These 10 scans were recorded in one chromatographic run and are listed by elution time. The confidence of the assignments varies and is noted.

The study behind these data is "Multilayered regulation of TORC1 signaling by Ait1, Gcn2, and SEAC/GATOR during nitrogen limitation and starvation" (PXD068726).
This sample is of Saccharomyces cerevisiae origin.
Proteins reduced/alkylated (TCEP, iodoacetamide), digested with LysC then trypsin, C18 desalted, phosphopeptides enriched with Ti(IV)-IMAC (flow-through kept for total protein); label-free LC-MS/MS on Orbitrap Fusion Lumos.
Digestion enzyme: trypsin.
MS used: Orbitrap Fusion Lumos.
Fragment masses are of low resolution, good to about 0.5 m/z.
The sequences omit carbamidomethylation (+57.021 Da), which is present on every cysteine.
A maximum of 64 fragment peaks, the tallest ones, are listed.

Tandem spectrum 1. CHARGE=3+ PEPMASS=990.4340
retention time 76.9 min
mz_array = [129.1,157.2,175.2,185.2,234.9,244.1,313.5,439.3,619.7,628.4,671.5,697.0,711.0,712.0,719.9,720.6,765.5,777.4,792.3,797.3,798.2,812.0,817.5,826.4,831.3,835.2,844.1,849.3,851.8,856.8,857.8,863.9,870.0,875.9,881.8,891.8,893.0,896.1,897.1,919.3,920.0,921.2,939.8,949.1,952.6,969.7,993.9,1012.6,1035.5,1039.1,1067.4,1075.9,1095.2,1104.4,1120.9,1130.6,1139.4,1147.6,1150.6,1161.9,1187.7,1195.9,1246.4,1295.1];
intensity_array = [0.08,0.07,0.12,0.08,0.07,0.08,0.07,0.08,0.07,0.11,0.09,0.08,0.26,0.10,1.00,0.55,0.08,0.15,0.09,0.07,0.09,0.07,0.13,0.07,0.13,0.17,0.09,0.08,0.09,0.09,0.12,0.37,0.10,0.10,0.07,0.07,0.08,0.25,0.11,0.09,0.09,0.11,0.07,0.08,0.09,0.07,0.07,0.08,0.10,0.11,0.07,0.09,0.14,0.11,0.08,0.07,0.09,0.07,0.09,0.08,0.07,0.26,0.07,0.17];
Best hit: LAPT[Phospho]NSGGS[Phospho]GGKLDDPSGASSYYASHRR via the M+1 peak (45%); else LAPT[Phospho]NS[Phospho]GGSGGKLDDPSGASSYYASHRR via the M+1 peak (25%); else LAPTNS[Phospho]GGS[Phospho]GGKLDDPSGASSYYASHRR via the M+1 peak (20%)
Protein: LAS seventeen-binding protein 3 (LSB3, P43603)
Protein's organism: Saccharomyces cerevisiae
Measured neutral mass: 2968.280 Da (M+1 peak)
Fragment assignments, assuming the first: 175.2 is y1 | 185.2 is b2 | 234.9 is y3++ | 671.5 is y12++ | 719.9 is y13++ | 777.4 is y14++ | 798.2 is y23+++ | 835.2 is y15++ | 857.8 is b17++ | 863.9 is y25-H3PO4+++ | 952.6 is y7 | 1012.6 is y19++ | 1147.6 is y23-H3PO4++ | 1295.1 is y25-H3PO4++

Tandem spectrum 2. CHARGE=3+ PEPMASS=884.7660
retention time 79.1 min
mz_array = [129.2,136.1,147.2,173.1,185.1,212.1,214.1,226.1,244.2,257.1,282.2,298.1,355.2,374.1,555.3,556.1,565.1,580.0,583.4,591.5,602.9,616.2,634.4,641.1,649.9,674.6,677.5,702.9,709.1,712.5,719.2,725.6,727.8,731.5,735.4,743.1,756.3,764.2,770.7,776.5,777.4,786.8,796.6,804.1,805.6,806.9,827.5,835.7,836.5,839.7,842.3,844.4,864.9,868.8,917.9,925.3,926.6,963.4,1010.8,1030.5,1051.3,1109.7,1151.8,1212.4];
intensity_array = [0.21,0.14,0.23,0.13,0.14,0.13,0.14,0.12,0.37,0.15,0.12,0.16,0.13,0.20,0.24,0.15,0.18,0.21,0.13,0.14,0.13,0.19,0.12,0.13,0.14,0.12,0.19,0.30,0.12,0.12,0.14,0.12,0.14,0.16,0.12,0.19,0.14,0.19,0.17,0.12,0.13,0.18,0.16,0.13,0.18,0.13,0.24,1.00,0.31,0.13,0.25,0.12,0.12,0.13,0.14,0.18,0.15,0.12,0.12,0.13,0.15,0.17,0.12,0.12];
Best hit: KQQPTGDSTPSGTATNSAVST[Phospho]PLTPK via the M+1 peak (20%); else KQQPTGDST[Phospho]PSGTATNSAVSTPLTPK via the M+1 peak (15%); else KQQPTGDSTPSGTATNS[Phospho]AVSTPLTPK via the M+1 peak (10%); else KQQPTGDSTPSGTAT[Phospho]NSAVSTPLTPK via the M+1 peak (10%); else another sequence or form (45%)
Measured neutral mass: 2651.276 Da (M+1 peak)
Fragment assignments, assuming the first: 129.2 is b2++ or y1-H2O | 147.2 is y1 | 226.1 is y2-H2O | 244.2 is y2 | 257.1 is b2 | 555.3 is y5 | 583.4 is b5 | 786.8 is b16++ | 806.9 is y16++ | 842.3 is b8 | 925.3 is b9-H2O

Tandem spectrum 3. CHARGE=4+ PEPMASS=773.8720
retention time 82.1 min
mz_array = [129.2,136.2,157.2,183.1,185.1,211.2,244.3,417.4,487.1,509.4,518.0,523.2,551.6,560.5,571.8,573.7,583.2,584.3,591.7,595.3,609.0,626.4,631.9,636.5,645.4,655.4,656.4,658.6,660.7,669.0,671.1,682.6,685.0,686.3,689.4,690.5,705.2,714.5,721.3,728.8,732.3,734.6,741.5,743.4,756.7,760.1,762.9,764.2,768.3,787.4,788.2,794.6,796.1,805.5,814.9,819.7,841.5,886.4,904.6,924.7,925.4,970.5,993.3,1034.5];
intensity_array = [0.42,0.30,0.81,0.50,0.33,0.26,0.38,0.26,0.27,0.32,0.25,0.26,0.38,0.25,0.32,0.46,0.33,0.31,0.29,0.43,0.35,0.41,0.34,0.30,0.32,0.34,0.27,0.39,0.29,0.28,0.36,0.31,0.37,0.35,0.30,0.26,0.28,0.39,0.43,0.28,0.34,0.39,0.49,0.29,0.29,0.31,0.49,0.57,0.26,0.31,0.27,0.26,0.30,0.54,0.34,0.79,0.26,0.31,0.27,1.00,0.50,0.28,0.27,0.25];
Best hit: AISHNKLS[Phospho]PSEPILCADEEDSRSNTLK via the M+1 peak (80%); else AISHNKLSPS[Phospho]EPILCADEEDSRSNTLK via the M+1 peak (5%); else another sequence or form (15%)
Protein: Negative regulator of sporulation PMD1 (PMD1, P32634)
Protein's organism: Saccharomyces cerevisiae
Measured neutral mass: 3091.459 Da (M+1 peak)
Fragment assignments, assuming the first: 129.2 is y1-H2O | 157.2 is a2 | 185.1 is b2 | 244.3 is a3 | 417.4 is b8-H3PO4++ | 523.2 is b5 | 721.3 is y19+++ | 762.9 is y13++ | 805.5 is y7 | 819.7 is y14++ | 924.7 is y16++

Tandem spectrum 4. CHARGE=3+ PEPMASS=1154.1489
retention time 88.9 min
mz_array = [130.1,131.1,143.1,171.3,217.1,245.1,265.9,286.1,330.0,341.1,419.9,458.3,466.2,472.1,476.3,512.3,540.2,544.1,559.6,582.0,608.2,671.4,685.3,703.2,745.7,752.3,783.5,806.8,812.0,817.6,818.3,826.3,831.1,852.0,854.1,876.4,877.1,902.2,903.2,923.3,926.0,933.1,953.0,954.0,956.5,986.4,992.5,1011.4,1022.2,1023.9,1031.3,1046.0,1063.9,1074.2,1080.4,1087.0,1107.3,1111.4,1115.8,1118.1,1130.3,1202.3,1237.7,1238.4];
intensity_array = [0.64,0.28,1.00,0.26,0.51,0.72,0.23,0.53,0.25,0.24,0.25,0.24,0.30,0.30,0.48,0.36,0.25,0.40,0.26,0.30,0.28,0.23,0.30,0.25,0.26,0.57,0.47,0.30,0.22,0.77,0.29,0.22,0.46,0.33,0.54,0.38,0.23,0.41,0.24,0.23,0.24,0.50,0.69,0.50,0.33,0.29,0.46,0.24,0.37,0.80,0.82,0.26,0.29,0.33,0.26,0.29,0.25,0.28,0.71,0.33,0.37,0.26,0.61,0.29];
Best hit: GLDEDEDDGWSDEDES[Phospho]NNRVAVDNKVEEAK via the M+1 peak (65%); else GLDEDEDDGWS[Phospho]DEDESNNRVAVDNKVEEAK via the M+1 peak (20%); else another sequence or form (15%)
Protein: Actin cytoskeleton-regulatory complex protein PAN1 (PAN1, P32521)
Protein's organism: Saccharomyces cerevisiae
Measured neutral mass: 3459.425 Da (M+1 peak)
Fragment assignments, assuming the first: 143.1 is a2 | 171.3 is b2 | 286.1 is b3 | 458.3 is y4-H2O | 476.3 is y4 | 703.2 is y6 | 817.6 is y7 | 854.1 is b15++ | 877.1 is y15++ | 1031.3 is y9 | 1063.9 is y18++ | 1130.3 is b19++ or b20-H3PO4++

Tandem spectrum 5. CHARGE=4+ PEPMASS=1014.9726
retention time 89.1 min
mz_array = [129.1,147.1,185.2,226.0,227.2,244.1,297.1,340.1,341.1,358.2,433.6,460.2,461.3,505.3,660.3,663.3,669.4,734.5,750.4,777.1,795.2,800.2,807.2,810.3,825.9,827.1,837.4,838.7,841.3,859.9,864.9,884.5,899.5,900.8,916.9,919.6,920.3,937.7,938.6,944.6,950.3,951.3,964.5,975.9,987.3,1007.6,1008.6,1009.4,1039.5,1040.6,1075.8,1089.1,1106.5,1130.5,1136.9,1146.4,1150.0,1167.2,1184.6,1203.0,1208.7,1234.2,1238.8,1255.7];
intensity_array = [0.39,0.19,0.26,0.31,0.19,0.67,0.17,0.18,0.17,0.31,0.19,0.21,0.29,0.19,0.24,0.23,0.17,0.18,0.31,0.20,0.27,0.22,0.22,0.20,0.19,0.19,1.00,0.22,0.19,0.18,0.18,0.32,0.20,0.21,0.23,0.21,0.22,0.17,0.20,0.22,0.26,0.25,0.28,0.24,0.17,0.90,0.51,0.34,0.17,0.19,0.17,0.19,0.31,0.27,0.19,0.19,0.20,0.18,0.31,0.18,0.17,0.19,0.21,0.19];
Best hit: ENNFQDGEVPHRDMPTES[Phospho]NKSINETVGLSSTTNTVK via the M+1 peak (35%); else ENNFQDGEVPHRDMPTESNKS[Phospho]INETVGLSSTTNTVK via the M+1 peak (25%); else ENNFQDGEVPHRDMPT[Phospho]ESNKSINETVGLSSTTNTVK via the M+1 peak (25%); else ENNFQDGEVPHRDMPTESNKSINET[Phospho]VGLSSTTNTVK via the M+1 peak (5%)
Protein: m7GpppN-mRNA hydrolase (DCP2, P53550)
Protein's organism: Saccharomyces cerevisiae
Measured neutral mass: 4055.861 Da (M+1 peak)
Fragment assignments, assuming the first: 129.1 is y1-H2O | 147.1 is y1 | 226.0 is b2-H2O | 244.1 is b2 | 340.1 is b3-H2O | 358.2 is b3 | 461.3 is y4 | 505.3 is b4 | 663.3 is y6 | 750.4 is y7 | 837.4 is y8 | 1007.6 is y10 | 1008.6 is y10 iso1 | 1106.5 is y11 | 1130.5 is b10 | 1184.6 is y32+++

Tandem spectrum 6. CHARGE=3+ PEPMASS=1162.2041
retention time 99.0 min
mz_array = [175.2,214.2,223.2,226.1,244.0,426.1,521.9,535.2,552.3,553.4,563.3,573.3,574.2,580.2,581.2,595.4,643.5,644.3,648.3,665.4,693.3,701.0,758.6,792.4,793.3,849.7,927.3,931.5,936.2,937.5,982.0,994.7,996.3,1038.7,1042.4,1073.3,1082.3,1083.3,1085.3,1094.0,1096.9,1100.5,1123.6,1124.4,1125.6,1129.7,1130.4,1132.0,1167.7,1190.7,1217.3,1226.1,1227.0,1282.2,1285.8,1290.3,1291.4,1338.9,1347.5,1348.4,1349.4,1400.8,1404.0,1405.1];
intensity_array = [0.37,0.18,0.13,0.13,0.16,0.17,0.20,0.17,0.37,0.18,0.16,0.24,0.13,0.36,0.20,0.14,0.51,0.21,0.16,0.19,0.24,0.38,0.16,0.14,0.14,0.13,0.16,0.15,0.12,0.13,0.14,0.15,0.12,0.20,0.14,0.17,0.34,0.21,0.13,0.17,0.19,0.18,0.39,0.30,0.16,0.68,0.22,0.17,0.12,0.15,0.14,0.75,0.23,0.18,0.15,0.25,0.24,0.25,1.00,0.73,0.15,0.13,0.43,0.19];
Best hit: VNNDHINESTVSSQYLS[Phospho]DDNELSLRPATER via the M+1 peak (65%); else VNNDHINESTVSS[Phospho]QYLSDDNELSLRPATER via the M+1 peak (20%); else VNNDHINESTVS[Phospho]SQYLSDDNELSLRPATER via the M+1 peak (10%)
Measured neutral mass: 3483.590 Da (M+1 peak)
Fragment assignments, assuming the first: 175.2 is y1 | 214.2 is b2 | 426.1 is b4-NH3 | 521.9 is y9++ | 573.3 is y5 | 580.2 is b5 | 643.5 is y11++ | 665.4 is a6 | 693.3 is b6 | 701.0 is y12++ | 758.6 is y13++ | 1038.7 is y18-H3PO4++ | 1042.4 is b18++ | 1082.3 is y19-H3PO4++ | 1129.7 is parent-H3PO4+++ | 1285.8 is y11 | 1290.3 is y23-H3PO4++ | 1400.8 is y12

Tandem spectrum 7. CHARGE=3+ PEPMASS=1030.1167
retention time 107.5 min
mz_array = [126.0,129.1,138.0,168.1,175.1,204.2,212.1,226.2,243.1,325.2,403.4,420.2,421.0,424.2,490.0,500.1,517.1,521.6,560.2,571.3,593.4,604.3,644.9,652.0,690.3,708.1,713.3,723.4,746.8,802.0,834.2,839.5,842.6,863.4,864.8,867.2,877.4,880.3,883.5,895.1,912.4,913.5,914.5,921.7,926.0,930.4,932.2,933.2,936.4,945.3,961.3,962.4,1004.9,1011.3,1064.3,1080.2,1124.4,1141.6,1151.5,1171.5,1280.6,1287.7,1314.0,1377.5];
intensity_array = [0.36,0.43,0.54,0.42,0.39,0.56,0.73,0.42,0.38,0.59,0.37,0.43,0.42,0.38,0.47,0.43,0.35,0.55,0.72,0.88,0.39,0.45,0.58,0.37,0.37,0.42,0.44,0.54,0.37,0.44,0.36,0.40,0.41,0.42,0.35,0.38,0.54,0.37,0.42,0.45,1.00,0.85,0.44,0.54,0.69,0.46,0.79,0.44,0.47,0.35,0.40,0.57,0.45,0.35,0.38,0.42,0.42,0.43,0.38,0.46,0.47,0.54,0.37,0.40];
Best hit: EENNKDEAPNLVIENES[Phospho]DDEYSALNR via the M+1 peak (30%); else EENNKDEAPNLVIENESDDEYS[Phospho]ALNR via the M+1 peak (5%); else another sequence or form (65%)
Measured neutral mass: 3087.328 Da (M+1 peak)
Fragment assignments, assuming the first: 175.1 is y1 | 560.2 is y5 | 571.3 is b10++ | 723.4 is y6 | 930.4 is b8 | 1141.6 is b10 | 1151.5 is y10-H3PO4 | 1280.6 is y11-H3PO4

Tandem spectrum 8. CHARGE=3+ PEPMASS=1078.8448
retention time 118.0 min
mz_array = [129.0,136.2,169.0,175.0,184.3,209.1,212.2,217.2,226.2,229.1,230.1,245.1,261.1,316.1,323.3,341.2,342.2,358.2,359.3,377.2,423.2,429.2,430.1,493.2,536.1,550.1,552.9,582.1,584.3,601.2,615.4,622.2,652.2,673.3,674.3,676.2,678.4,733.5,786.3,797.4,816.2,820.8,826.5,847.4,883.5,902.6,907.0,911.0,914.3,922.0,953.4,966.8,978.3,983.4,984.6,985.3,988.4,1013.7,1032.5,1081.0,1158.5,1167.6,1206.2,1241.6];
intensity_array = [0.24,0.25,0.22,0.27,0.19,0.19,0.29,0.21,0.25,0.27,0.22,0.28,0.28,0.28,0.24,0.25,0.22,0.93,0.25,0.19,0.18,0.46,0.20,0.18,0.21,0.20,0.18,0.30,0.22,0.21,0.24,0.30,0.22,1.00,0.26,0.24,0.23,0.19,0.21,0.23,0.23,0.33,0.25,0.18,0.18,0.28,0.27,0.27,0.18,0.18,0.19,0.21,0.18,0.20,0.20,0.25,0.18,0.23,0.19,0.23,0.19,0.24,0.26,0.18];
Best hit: QTQLESQGS[Phospho]PAINSANNNSNNTPLPFAPNK via the M+1 peak (35%); else QT[Phospho]QLESQGSPAINSANNNSNNTPLPFAPNK via the M+1 peak (15%); else QTQLES[Phospho]QGSPAINSANNNSNNTPLPFAPNK via the M+1 peak (10%); else QTQLESQGSPAINSANNNS[Phospho]NNTPLPFAPNK via the M+1 peak (10%); else another sequence or form (30%)
Measured neutral mass: 3233.513 Da (M+1 peak)
Fragment assignments, assuming the first: 212.2 is b2-H2O | 261.1 is y2 | 358.2 is y3 or b3 | 429.2 is y4 | 673.3 is y6 | 674.3 is y6 iso1 | 786.3 is y7 | 797.4 is b7-H2O or b15++ | 883.5 is y8 | 911.0 is b17++ | 984.6 is y9

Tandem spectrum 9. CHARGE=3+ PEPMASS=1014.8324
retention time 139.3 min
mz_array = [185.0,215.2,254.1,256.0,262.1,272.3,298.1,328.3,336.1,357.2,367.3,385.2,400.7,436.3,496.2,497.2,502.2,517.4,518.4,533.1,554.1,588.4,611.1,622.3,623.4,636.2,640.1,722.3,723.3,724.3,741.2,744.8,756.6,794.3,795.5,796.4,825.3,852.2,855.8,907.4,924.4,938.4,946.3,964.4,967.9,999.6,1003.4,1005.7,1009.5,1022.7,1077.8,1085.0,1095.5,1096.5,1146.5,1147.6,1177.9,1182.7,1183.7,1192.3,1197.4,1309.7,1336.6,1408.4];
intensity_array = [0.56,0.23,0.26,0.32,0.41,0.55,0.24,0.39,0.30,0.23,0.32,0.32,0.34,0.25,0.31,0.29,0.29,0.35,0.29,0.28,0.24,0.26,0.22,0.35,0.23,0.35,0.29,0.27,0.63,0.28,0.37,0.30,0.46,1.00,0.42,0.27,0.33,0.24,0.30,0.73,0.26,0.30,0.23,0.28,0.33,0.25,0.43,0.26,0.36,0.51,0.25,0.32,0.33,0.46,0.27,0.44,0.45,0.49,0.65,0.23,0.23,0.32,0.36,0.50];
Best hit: VIDLTDS[Phospho]VPASPSLSPSLSSTIASSSAESR via the M+1 peak (25%); else VIDLTDSVPASPSLS[Phospho]PSLSSTIASSSAESR via the M+1 peak (20%); else VIDLTDSVPAS[Phospho]PSLSPSLSSTIASSSAESR via the M+1 peak (15%); else VIDLT[Phospho]DSVPASPSLSPSLSSTIASSSAESR via the M+1 peak (10%); else another sequence or form (30%)
Measured neutral mass: 3041.475 Da (M+1 peak)
Fragment assignments, assuming the first: 262.1 is y2 | 328.3 is b3 | 636.2 is y6 | 723.3 is y7 | 724.3 is y7 iso1 | 794.3 is y8 | 795.5 is y8 iso1 | 825.3 is b8-H3PO4 or b17-H3PO4++ | 907.4 is y9 | 1095.5 is y11 | 1182.7 is y12

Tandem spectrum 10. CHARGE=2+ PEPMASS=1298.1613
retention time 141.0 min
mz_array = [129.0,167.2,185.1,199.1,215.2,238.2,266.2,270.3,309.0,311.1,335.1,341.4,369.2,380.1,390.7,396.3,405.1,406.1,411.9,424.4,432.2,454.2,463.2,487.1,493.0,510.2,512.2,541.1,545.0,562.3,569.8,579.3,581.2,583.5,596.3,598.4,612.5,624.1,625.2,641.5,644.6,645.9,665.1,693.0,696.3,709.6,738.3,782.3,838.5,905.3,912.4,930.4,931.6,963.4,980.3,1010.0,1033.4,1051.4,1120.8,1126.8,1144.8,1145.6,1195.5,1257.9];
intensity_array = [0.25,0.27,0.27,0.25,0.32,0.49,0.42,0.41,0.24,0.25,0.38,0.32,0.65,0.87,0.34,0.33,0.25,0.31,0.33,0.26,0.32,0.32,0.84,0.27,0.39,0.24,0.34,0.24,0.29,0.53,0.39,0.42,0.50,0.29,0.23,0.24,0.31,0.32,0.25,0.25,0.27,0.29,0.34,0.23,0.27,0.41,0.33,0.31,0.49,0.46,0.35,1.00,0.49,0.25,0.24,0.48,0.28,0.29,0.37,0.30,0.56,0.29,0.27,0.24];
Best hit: S[Phospho]ASNQGAPFSPVNITLPTAVVQTSK via the M+1 peak (70%); else SAS[Phospho]NQGAPFSPVNITLPTAVVQTSK via the M+1 peak (15%); else another sequence or form (15%)
Protein: Suppressor of mar1-1 protein (SUM1, P46676)
Protein's organism: Saccharomyces cerevisiae
Measured neutral mass: 2594.308 Da (M+1 peak)
Fragment assignments, assuming the first: 129.0 is y1-H2O | 309.0 is b3-NH3 | 335.1 is y3 | 463.2 is y4 | 562.3 is y5 | 598.4 is b7-H3PO4 | 696.3 is b7 | 930.4 is y9 | 931.6 is y9 iso1 | 1195.5 is a12